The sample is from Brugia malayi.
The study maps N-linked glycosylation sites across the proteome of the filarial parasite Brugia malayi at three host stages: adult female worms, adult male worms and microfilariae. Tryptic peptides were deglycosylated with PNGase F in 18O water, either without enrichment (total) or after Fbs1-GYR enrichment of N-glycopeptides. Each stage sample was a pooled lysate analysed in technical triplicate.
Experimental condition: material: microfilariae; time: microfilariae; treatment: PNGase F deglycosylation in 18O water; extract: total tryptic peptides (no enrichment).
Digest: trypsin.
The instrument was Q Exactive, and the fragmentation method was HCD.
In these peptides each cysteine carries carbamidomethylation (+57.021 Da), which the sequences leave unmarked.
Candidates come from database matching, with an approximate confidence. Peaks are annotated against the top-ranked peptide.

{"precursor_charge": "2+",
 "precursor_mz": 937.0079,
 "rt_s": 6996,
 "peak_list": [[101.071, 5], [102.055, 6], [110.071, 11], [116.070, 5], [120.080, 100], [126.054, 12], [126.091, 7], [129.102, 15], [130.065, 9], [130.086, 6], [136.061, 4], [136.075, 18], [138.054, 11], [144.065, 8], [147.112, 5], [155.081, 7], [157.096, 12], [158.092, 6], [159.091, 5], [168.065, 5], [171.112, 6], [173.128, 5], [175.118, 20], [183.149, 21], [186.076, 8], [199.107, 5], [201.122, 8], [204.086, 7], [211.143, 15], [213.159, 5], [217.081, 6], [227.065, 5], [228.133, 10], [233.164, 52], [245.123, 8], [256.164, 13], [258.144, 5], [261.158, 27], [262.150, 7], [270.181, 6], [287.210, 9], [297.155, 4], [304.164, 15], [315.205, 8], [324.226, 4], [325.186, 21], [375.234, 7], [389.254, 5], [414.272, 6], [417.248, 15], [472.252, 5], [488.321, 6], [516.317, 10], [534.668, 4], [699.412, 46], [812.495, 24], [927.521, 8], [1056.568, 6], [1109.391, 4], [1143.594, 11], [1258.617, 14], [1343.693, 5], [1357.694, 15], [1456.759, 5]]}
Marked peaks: y1 (175.12), y2 (262.15), y3 (375.23), y6 (699.41), y7 (812.50), y8 (927.52), y9 (1056.57), y10 (1143.59), y11 (1258.62), y12 (1357.69), y13 (1456.76), b2 (261.16), b4 (417.25), b5 (516.32), y1-NH3 (158.09), y2-NH3 (245.12), y4-NH3 (472.25), a2 (233.16), a4 (389.25), a5 (488.32), int VG-CO (129.10), int VG (157.10), int LS-CO (173.13), int IP-CO (183.15), int LS (201.12), int IP (211.14), int LV (213.16), int SE (217.08), int LN (228.13), int VGV (256.16), int LVG (270.18), int IPL (324.23), int PLN (325.19), imm(E) (102.06), imm(F) (120.08)
Likeliest peptide: FLVGVVDSEDIPLNLSR - 0.99
Modifications: none | Chemical formula: C84H137N21O27 | Theoretical neutral mass: 1871.9993 Da | Bonds covered: 12 of 16 | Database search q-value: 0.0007 | Measured neutral mass: 1872.001 Da | Order not shown by the fragments: F1-L2, V3-G4, P12-N14